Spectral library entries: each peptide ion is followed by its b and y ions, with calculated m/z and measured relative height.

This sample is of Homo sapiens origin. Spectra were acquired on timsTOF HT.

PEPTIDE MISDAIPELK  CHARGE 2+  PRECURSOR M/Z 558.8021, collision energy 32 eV
332.164 604 b3
389.239 298 y3
486.292 999 y4
599.376 157 y5
670.413 230 y6
785.440 404 y7
872.472 319 y8
985.556 238 y9

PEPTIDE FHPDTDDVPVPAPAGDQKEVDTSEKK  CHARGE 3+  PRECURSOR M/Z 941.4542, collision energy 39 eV
285.135 753 b2
828.316 450 b7
850.429 408 y16(2+)
927.384 478 b8
948.489 239 y18(2+)
998.023 999 y19(2+)
1063.563 514 y9
1116.016 500 b21(2+)
1123.505 528 b10
1221.088 380 y23(2+)
1269.614 732 y24(2+)

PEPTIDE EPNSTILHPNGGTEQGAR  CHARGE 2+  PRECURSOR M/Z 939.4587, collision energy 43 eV
529.225 888 b5
642.309 666 b6
755.393 486 b7
889.412 721 y9
892.452 930 b8
986.465 694 y10
1123.524 999 y11

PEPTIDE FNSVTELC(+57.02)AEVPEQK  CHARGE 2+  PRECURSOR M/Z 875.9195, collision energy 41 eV
262.119 851 b2
349.151 565 b3
404.214 539 y3
448.219 912 b4
501.267 999 y4
549.267 374 b5
600.335 695 y5
678.309 539 b6
729.378 278 y6
791.393 764 b7
800.415 573 y7
951.424 704 b8
960.445 747 y8
1022.461 269 b9
1073.530 339 y9
1151.504 252 b10
1202.572 764 y10
1250.572 878 b11
1303.620 990 y11
1402.688 252 y12
1476.667 374 b13
1489.720 287 y13

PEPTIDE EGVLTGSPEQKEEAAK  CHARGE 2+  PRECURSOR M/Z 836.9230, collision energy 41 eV
399.224 999 b4
803.426 450 y7
1029.521 423 y9
1116.553 675 y10
1173.575 603 y11

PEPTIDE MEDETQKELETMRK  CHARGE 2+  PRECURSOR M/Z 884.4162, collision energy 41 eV
505.160 707 b4
734.266 999 b6
777.429 919 y6
906.471 752 y7
1034.566 345 y8

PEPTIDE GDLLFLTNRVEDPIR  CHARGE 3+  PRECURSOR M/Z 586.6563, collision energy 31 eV
286.140 341 b3
385.256 500 y3
399.224 975 b4
606.838 999 y10(2+)
629.325 516 y5
680.373 611 y11(2+)
728.394 389 y6
736.915 793 y12(2+)

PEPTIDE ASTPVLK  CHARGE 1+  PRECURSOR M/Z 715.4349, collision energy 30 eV
260.197 668 y2
357.177 784 b4
359.265 864 y3
456.245 999 b5
569.329 668 b6

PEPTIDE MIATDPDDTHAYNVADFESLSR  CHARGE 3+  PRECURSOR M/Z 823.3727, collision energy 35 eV
532.244 409 b5
569.280 434 y10(2+)
591.310 494 y5
738.378 510 y6
1026.451 696 y18(2+)
1076.974 373 y19(2+)
1103.984 504 b20(2+)
1112.493 999 y20(2+)
1300.617 262 y11